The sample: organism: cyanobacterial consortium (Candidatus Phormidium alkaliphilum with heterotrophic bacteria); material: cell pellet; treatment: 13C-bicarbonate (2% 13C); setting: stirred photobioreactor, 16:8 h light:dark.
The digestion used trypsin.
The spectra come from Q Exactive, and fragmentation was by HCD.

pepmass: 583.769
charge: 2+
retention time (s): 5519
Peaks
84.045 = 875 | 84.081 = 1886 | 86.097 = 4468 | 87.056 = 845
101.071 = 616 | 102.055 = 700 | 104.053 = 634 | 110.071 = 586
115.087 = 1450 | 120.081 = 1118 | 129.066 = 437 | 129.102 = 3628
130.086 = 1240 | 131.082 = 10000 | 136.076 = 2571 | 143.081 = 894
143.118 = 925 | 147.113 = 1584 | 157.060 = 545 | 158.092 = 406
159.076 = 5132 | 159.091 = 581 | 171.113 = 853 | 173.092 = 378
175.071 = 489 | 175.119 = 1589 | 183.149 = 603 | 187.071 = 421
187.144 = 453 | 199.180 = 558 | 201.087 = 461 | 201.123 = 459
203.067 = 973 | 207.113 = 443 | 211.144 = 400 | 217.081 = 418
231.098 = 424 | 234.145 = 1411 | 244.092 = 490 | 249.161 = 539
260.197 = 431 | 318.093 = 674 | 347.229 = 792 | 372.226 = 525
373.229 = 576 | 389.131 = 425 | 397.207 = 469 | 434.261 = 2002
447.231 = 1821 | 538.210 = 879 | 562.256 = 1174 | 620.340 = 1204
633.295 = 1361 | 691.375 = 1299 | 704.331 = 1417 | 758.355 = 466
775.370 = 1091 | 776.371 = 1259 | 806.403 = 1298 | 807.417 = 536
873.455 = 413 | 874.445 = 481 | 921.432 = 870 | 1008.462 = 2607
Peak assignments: imm(K-NH3) = 84.081 | imm(L/I) = 86.097 | y1-H2O = 129.102 | y1-NH3 = 130.086 | a2 = 131.082 | y1 = 147.113 | SS-H2O internal = 157.060 | b2 = 159.076 | imm(W) = 159.091 | SS internal = 175.071 | DA internal = 187.071 | SL internal = 201.123 | SD internal = 203.067 | y2 = 260.197 | SDD internal = 318.093 | y3 = 347.229 | ASDD internal = 389.131 | y4 = 434.261 | y5 = 620.340 | y6 = 691.375 | y7 = 806.403 | y8 = 921.432 | y9 = 1008.462
Ranked matches:
1. SASDDAWSSLK (very high, 99%)
Mods: none; Molecular formula: C49H75N13O20; Calculated monoisotopic mass: 1165.5251 Da; Matched intensity: 56%; Cleavages seen: 9 of 10; Measured neutral mass: 1165.523 Da; Residues the ladder does not order: S1-A2
Likely interfering peptide: MKTPLTEAVAAADSQGR/3 at m/z 582.63, with y1 = 175.119 | y4 = 447.231 | y5 = 562.256 | y6 = 633.295 | y7 = 704.331 | y8 = 775.370